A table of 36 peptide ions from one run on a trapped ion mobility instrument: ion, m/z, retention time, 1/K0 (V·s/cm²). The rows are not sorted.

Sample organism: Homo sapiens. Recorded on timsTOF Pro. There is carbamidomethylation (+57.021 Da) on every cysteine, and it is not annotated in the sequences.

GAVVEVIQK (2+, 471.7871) RT 35.2 min; 1/K0 = 0.820
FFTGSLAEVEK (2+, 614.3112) RT 56.4 min; 1/K0 = 0.922
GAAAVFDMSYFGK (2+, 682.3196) RT 73.3 min; 1/K0 = 0.955
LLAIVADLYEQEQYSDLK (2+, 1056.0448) RT 92.4 min; 1/K0 = 1.207
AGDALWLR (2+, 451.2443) RT 50.4 min; 1/K0 = 0.832
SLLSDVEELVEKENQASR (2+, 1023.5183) RT 91.4 min; 1/K0 = 1.208
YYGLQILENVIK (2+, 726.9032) RT 92.9 min; 1/K0 = 1.018
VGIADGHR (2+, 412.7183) RT 9.3 min; 1/K0 = 0.784
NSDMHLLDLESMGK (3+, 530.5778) RT 62.3 min; 1/K0 = 0.778
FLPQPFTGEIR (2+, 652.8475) RT 66.2 min; 1/K0 = 0.935
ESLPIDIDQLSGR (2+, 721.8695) RT 72.0 min; 1/K0 = 0.982
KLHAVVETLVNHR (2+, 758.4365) RT 31.3 min; 1/K0 = 1.044
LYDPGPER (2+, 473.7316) RT 26.6 min; 1/K0 = 0.794
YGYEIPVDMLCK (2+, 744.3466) RT 73.6 min; 1/K0 = 1.014
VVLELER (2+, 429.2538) RT 42.9 min; 1/K0 = 0.805
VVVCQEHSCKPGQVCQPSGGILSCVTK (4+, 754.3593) RT 45.8 min; 1/K0 = 1.005
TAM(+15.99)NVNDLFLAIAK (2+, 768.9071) RT 79.9 min; 1/K0 = 1.030
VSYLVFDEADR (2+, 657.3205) RT 61.8 min; 1/K0 = 0.945
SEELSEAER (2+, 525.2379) RT 21.0 min; 1/K0 = 0.830
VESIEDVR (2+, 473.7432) RT 31.5 min; 1/K0 = 0.818
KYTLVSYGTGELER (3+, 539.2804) RT 47.5 min; 1/K0 = 0.807
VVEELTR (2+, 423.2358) RT 26.3 min; 1/K0 = 0.775
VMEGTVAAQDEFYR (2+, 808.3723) RT 50.8 min; 1/K0 = 1.037
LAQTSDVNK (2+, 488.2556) RT 14.3 min; 1/K0 = 0.805
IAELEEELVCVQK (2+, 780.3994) RT 63.6 min; 1/K0 = 1.017
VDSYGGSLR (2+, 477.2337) RT 26.1 min; 1/K0 = 0.816
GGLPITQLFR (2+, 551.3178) RT 78.5 min; 1/K0 = 0.871
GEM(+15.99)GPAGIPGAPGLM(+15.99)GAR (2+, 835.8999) RT 58.5 min; 1/K0 = 1.045
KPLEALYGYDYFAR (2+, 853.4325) RT 66.4 min; 1/K0 = 1.087
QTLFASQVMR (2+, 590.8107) RT 50.6 min; 1/K0 = 0.909
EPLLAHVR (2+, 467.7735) RT 30.2 min; 1/K0 = 0.825
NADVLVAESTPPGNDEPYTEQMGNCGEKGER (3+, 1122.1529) RT 53.2 min; 1/K0 = 1.058
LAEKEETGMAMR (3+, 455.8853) RT 26.4 min; 1/K0 = 0.788
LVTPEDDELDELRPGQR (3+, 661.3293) RT 55.3 min; 1/K0 = 0.895
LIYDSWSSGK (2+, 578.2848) RT 49.0 min; 1/K0 = 0.882
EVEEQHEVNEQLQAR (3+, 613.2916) RT 31.1 min; 1/K0 = 0.833